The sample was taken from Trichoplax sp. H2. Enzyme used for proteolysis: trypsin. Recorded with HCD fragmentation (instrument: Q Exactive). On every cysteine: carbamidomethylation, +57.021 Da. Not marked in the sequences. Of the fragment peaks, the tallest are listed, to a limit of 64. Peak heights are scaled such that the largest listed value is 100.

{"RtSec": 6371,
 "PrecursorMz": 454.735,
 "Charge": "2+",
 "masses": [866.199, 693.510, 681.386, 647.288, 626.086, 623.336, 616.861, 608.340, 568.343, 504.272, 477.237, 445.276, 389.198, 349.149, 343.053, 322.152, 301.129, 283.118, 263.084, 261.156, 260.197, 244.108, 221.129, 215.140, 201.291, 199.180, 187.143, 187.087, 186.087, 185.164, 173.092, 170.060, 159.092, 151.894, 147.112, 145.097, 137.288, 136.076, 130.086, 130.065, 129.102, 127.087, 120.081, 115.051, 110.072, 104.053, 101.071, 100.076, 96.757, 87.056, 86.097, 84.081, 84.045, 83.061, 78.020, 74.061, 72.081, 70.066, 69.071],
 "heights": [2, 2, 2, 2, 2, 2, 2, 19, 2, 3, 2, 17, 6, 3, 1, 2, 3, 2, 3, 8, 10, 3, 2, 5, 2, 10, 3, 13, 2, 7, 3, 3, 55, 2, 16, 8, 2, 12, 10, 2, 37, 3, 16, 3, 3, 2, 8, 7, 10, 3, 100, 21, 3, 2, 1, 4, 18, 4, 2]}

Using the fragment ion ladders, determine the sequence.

Precursor: m/z 454.735; charge: 2+; neutral mass: 907.455 Da.

From the C-terminus, the y series, with water plus one proton (19.018) as its origin:
y1 147.112: +128.094 = K
y2 260.197: +113.085 = L/I
y4 445.276: +185.079 = a gap that could be A + N, or G + Q
y5 608.340: +163.064 = Y
The last y ion falls 300.12 short of MH+, which corresponds to a gap that could be H + Y, or N + W

In the b series, reading runs from the N-terminus and begins at a proton (1.007):
b(n) 115.051: +114.044 = possibly N, or G + G
b(n) 301.129: +186.078 = W

Combined: [114.044]WY[185.079]LK. These steps give only the mass of each gap. I and L are not distinguished.

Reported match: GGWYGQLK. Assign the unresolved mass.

114.044: GG, 114.043 by calculation
185.079: GQ, 185.080 by calculation
Its calculated mass is 907.455 Da, and the precursor gives 907.455.

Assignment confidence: highly likely, 95%
Assignments:
147.112: y1
260.197: y2
445.276: y4
608.340: y5
115.051: b2
301.129: b3
129.102: y1-H2O
130.086: y1-NH3
389.198: y6-NH3(2+)
283.118: b3-H2O
87.056: a2
186.087: internal GQ
244.108: internal GW
349.149: internal YGQ
84.045: Imm-Q-NH3
84.081: Imm-K-NH3
86.097: Imm-L/I
101.071: Imm-Q
136.076: Imm-Y
159.092: Imm-W